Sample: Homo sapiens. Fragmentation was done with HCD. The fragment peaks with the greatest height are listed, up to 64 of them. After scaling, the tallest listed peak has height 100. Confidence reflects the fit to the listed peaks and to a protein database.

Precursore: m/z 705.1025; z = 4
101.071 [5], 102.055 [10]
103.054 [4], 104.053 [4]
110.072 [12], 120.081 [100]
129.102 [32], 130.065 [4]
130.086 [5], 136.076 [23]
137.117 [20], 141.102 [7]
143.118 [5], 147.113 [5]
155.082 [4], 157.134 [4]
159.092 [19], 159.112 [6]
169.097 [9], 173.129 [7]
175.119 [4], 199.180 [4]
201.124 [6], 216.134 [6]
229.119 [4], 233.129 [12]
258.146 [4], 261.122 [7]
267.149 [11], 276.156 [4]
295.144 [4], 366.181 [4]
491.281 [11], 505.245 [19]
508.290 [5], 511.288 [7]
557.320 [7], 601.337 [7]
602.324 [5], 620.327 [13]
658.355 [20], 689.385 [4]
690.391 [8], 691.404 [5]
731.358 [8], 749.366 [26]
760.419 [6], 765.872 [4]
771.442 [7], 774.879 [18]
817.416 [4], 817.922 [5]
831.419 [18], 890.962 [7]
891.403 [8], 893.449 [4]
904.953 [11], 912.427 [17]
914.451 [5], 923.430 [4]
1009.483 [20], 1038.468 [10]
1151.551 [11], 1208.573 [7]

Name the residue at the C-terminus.
Lysine, written K.

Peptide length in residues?
It contains 24 residues.

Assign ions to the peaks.
147.113 (y(1) +K), 276.156 (y(2) +E), 491.281 (y(4) +SK), 620.327 (y(5) +E), 749.366 (y(6) +E), 912.427 (y(7) +Y), 1009.483 (y(8) +P), 505.245 (y(8)^2), 295.144 (b(2) +FF), 891.403 (b(8)), 1038.468 (b(9) +F), 1151.551 (b(10) +L), 1208.573 (b(11) +G), 774.879 (b(14)^2 +PKD), 831.419 (b(15)^2 +L), 904.953 (b(16)^2 +F), 129.102 (y(1)-H2O), 130.086 (y(1)-NH3), 258.146 (y(2)-H2O), 731.358 (y(6)-H2O), 366.181 (y(6)-H2O^2), 765.872 (b(14)-H2O^2), 267.149 (a(2)), 155.082 (internal GP), 201.124 (internal DL-CO), 216.134 (internal SK), 229.119 (internal DL), 233.129 (internal PY-CO), 261.122 (internal PY), 601.337 (internal PKDLF), 102.055 (imm(E)), 110.072 (imm(H)), 120.081 (imm(F)), 136.076 (imm(Y))

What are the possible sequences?
FFGTHETAFLGPKDLFPYEESKEK
Match probability: 0.99
Close rivals: none

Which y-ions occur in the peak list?
y1, y2, y4, y5, y6, y7 and y8.

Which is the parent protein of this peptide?
Hepatoma-derived growth factor (HDGF, P51858), residues 49 to 72.

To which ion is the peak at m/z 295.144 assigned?
The peak at m/z 295.144 is the ion b(2), which here means the first 2 residues (FF), charge 1+.